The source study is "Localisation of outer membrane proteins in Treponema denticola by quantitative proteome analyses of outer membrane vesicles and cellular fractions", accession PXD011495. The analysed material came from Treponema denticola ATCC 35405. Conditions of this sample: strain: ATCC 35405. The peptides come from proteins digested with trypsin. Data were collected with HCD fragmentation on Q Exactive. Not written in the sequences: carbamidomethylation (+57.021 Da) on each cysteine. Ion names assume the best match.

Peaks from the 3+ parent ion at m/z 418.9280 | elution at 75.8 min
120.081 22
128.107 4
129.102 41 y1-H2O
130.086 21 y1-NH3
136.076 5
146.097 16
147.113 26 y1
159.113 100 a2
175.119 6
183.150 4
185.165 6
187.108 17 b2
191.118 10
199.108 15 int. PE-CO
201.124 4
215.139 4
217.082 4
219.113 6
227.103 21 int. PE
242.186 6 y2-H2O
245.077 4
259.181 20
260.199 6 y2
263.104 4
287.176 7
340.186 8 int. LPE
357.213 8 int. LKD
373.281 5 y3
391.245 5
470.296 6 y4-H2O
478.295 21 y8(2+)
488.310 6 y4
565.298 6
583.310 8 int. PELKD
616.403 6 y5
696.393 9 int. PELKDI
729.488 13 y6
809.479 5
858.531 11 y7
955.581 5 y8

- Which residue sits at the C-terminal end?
  K, lysine.

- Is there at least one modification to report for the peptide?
  No modification to report.

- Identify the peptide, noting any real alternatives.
  SVLPELKDILK
Match confidence: 0.99

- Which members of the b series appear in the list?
  b2.